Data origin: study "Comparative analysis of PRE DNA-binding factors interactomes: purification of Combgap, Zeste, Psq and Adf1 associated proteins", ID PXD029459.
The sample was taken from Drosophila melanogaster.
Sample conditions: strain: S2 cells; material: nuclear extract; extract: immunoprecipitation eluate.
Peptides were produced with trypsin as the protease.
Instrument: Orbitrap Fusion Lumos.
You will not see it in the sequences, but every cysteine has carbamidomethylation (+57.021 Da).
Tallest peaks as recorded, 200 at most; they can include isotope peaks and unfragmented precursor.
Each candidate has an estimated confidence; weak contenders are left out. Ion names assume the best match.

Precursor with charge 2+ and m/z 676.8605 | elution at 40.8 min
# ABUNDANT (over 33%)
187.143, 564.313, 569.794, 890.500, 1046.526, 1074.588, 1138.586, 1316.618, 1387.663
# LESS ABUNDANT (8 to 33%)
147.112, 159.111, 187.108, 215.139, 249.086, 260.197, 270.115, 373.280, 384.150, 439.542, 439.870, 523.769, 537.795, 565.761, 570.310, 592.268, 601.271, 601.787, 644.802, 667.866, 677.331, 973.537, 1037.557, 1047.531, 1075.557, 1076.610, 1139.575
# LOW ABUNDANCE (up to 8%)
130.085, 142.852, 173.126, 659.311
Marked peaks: 130.085: y1-NH3 | 147.112: y1 | 187.143: a2 | 215.139: b2 | 260.197: y2 | 373.280: y3 | 537.795: y9-CH4SO 2+ | 569.794: y9 2+ | 890.500: y7 | 973.537: y8-CH4SO | 1074.588: y9-CH4SO | 1138.586: y9
Possible peptides: {"TITM[+15.9949]QM[+15.9949]ELLLK": "99%"}
Mods: oxidation on M4 and oxidation on M6; Molecular formula: C58H105N13O19S2; Mass error: -2.0 ppm; Share of listed intensity explained: 36%; Stretches of unproven order: T1-I2, T3-M4, Q5-L8